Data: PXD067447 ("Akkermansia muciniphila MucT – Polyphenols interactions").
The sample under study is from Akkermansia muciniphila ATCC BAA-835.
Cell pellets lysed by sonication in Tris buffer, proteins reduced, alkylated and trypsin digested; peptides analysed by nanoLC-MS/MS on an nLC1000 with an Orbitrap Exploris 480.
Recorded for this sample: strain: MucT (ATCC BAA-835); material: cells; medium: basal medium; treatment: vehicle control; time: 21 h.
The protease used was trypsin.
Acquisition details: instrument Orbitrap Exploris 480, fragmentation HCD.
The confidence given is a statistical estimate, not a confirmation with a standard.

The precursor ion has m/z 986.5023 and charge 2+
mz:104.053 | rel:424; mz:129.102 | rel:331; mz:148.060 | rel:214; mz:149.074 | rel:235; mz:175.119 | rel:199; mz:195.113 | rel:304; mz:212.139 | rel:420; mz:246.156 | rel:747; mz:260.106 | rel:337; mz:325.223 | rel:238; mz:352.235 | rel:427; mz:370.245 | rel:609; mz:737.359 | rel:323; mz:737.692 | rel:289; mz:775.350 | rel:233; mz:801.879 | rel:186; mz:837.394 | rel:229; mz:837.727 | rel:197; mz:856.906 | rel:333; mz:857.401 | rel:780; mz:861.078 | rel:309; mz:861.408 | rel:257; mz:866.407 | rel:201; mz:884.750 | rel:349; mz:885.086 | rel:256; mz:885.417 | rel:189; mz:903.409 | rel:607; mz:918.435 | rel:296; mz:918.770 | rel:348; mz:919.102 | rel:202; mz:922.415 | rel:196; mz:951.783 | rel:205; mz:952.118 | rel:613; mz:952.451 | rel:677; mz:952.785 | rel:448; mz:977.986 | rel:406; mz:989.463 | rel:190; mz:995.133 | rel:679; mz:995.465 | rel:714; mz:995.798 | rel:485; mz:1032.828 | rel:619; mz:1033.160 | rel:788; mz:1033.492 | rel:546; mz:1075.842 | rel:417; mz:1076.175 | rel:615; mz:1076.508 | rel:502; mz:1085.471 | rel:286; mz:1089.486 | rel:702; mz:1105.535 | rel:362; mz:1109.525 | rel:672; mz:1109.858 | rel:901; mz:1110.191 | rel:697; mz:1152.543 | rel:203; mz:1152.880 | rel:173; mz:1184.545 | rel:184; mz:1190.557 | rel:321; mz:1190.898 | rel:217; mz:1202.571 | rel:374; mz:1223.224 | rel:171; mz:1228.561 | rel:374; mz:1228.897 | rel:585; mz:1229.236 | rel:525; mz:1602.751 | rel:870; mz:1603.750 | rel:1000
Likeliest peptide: KIQPSCIIWGAGHYGDAR [high, 90%]
Mods: none
Theoretical neutral mass: 1970.9785 Da
Error: +5.9 ppm
Protein's organism: Akkermansia muciniphila
Precursor neutral mass: 1970.990 Da
Residues whose order the peaks leave open: K1-Q3, P4-I7, G10-A11, G12-D16
Peak assignments:
mz:104.053 | rel:424 | id:n/a; mz:129.102 | rel:331 | id:n/a; mz:148.060 | rel:214 | id:n/a; mz:149.074 | rel:235 | id:n/a; mz:175.119 | rel:199 | id:y1; mz:195.113 | rel:304 | id:n/a; mz:212.139 | rel:420 | id:n/a; mz:246.156 | rel:747 | id:y2; mz:260.106 | rel:337 | id:n/a; mz:325.223 | rel:238 | id:n/a; mz:352.235 | rel:427 | id:b3-H2O; mz:370.245 | rel:609 | id:b3; mz:737.359 | rel:323 | id:n/a; mz:737.692 | rel:289 | id:n/a; mz:775.350 | rel:233 | id:y7; mz:801.879 | rel:186 | id:y15 2+; mz:837.394 | rel:229 | id:n/a; mz:837.727 | rel:197 | id:n/a; mz:856.906 | rel:333 | id:y16-H2O 2+; mz:857.401 | rel:780 | id:y16-NH3 2+; mz:861.078 | rel:309 | id:n/a; mz:861.408 | rel:257 | id:n/a; mz:866.407 | rel:201 | id:n/a; mz:884.750 | rel:349 | id:n/a; mz:885.086 | rel:256 | id:n/a; mz:885.417 | rel:189 | id:n/a; mz:903.409 | rel:607 | id:y9; mz:918.435 | rel:296 | id:n/a; mz:918.770 | rel:348 | id:n/a; mz:919.102 | rel:202 | id:n/a; mz:922.415 | rel:196 | id:n/a; mz:951.783 | rel:205 | id:n/a; mz:952.118 | rel:613 | id:n/a; mz:952.451 | rel:677 | id:n/a; mz:952.785 | rel:448 | id:n/a; mz:977.986 | rel:406 | id:prec-NH3 2+; mz:989.463 | rel:190 | id:n/a; mz:995.133 | rel:679 | id:n/a; mz:995.465 | rel:714 | id:n/a; mz:995.798 | rel:485 | id:n/a; mz:1032.828 | rel:619 | id:n/a; mz:1033.160 | rel:788 | id:n/a; mz:1033.492 | rel:546 | id:n/a; mz:1075.842 | rel:417 | id:n/a; mz:1076.175 | rel:615 | id:n/a; mz:1076.508 | rel:502 | id:n/a; mz:1085.471 | rel:286 | id:n/a; mz:1089.486 | rel:702 | id:y10; mz:1105.535 | rel:362 | id:n/a; mz:1109.525 | rel:672 | id:n/a; mz:1109.858 | rel:901 | id:n/a; mz:1110.191 | rel:697 | id:n/a; mz:1152.543 | rel:203 | id:n/a; mz:1152.880 | rel:173 | id:n/a; mz:1184.545 | rel:184 | id:n/a; mz:1190.557 | rel:321 | id:n/a; mz:1190.898 | rel:217 | id:n/a; mz:1202.571 | rel:374 | id:y11; mz:1223.224 | rel:171 | id:n/a; mz:1228.561 | rel:374 | id:n/a; mz:1228.897 | rel:585 | id:n/a; mz:1229.236 | rel:525 | id:n/a; mz:1602.751 | rel:870 | id:y15; mz:1603.750 | rel:1000 | id:y15 iso1